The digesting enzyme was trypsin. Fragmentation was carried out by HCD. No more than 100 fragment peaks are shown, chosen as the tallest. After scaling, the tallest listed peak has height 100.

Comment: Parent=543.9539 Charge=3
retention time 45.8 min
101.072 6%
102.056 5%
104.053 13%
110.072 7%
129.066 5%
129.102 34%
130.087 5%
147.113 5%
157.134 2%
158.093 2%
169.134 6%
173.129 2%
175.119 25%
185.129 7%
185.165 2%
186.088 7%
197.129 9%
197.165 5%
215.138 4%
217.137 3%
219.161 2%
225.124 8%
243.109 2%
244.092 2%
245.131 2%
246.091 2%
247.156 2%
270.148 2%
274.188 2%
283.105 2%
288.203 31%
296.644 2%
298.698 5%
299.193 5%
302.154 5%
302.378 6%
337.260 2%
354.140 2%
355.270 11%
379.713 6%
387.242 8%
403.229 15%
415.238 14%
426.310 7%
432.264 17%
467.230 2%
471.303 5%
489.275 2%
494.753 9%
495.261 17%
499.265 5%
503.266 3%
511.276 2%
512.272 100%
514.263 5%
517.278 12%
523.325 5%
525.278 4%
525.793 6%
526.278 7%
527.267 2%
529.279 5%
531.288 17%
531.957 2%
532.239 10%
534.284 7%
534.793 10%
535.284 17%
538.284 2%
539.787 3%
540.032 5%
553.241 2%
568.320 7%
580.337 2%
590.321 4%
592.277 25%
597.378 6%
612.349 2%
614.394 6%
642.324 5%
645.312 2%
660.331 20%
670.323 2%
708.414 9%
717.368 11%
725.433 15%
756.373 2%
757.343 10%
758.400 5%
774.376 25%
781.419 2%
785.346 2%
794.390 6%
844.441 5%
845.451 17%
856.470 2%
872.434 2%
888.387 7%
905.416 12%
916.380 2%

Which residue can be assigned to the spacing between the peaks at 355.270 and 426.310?
Spacing 71.040 -> alanine (A), residue mass 71.037.

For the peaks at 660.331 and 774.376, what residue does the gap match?
Taking the difference yields 114.045, in agreement with asparagine (N), residue mass 114.043.

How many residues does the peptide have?
14 residues in total.

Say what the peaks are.
| m/z | ion |
|---|---|
| 288.203 | y2 |
| 175.119 | y1 |
| 774.376 | y6 |
| 660.331 | y5 |
| 531.288 | y4 |
| 403.229 | y3 |
| 725.433 | b7 |
| 104.053 | imm(M) |
| 905.416 | y7 |
| 355.270 | b3 |
| 757.343 | y6-NH3 |
| 708.414 | b7-NH3 |
| 888.387 | y7-NH3 |
| 426.310 | b4 |
| 597.378 | b6 |
| 101.072 | imm(Q) |
| 169.134 | b3-H2O++ |
| 642.324 | y5-H2O |
| 514.263 | y4-NH3 |
| 102.056 | imm(E) |
| 523.325 | b5-NH3 |
| 299.193 | b6++ |
| 756.373 | y6-H2O |
| 538.284 | prec-NH3+++ |
| 243.109 | internal-ANG |
| 856.470 | b8 |
| 337.260 | b3-H2O |
| 580.337 | b6-NH3 |
| 158.093 | y1-NH3 |

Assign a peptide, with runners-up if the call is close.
{"KILANGQMNEQDIR": 0.90}

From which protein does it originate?
Dual specificity mitogen-activated protein kinase kinase 5 (MAP2K5, Q13163), residues 154 to 167.